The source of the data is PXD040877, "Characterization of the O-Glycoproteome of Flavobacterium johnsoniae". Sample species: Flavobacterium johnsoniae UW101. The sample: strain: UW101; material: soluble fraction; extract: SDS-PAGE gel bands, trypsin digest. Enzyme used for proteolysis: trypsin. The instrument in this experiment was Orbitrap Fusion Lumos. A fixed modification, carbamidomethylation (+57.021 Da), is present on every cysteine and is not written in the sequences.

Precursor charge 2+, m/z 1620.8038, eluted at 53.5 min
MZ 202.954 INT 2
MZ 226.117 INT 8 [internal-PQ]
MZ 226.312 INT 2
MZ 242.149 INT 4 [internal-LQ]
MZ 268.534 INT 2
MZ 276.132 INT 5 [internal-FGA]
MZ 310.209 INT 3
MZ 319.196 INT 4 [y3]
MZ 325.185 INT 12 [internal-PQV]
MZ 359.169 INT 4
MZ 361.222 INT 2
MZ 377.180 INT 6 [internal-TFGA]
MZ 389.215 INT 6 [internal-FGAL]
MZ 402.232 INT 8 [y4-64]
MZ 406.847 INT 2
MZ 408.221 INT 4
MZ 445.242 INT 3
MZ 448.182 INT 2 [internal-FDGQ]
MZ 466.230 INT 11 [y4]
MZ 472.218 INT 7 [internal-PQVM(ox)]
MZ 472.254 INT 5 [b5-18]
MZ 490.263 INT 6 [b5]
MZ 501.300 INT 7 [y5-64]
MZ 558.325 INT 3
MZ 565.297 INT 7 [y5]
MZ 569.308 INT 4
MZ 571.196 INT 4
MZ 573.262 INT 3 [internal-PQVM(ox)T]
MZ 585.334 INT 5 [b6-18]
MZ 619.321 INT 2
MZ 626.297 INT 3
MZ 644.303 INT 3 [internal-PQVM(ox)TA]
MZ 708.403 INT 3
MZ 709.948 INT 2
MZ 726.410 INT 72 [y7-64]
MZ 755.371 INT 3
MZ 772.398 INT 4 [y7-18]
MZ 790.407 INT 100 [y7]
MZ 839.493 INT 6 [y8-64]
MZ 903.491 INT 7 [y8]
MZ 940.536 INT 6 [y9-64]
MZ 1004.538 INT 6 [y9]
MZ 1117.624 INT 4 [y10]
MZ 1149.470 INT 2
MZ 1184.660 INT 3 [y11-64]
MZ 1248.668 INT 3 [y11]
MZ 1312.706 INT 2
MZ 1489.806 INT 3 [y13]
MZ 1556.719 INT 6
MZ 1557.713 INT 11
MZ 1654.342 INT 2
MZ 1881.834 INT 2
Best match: LTFGALFDGQEGSDEAILQMLTIPQVM(ox)TAK, fairly confident
Error: -5.0 ppm | Explained intensity: 82% | Protein: CBS domain containing protein (Fjoh_1068, A5FL09) | Organism: Flavobacterium johnsoniae | Neutral mass: 3239.593 Da | Order not shown by the fragments: L1-A5, L6-I17, L18-Q19, P24-Q25, T28-K30